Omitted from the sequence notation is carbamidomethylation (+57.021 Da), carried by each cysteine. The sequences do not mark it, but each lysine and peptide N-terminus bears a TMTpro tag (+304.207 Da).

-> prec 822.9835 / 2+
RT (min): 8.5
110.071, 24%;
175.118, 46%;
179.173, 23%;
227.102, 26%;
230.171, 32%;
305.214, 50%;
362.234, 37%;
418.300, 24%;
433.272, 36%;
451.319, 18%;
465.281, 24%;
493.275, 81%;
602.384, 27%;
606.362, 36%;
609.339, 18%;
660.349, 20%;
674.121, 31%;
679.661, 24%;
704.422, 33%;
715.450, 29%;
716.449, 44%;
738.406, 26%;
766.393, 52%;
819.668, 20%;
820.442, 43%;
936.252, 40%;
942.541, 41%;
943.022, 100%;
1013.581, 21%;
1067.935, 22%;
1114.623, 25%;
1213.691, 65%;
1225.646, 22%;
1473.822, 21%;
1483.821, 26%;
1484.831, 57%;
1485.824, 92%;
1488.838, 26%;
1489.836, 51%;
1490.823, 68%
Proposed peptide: QVTAPELNSIIR (90%)
Elemental formula: C66[13C]7H126N18[15N]2O22
Calculated monoisotopic mass: 1643.9531 Da
Backbone bonds with an ion: 4 of 11
Source protein: TLE family member 5 (TLE5, Q08117)
Residues: 113-124
Species: Homo sapiens
Precursor neutral mass: 1643.952 Da
Residues whose order the peaks leave open: V2-A4, P5-E6, L7-I11
Identified fragments:
y1	175.118
whole tag	305.214
b1	433.272
b4	704.422
y6	715.450

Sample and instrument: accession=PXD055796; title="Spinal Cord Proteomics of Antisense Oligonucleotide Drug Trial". The sample was taken from Homo sapiens. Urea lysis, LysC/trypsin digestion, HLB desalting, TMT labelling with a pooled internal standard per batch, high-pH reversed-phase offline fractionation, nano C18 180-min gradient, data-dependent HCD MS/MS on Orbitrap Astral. Sample conditions: run type: fraction series; material: spinal cord tissue; extract: high-pH reversed-phase peptide fraction; fraction: 86. Proteins were cut into peptides with trypsin. Mass spectrometer Orbitrap Astral, fragmentation HCD.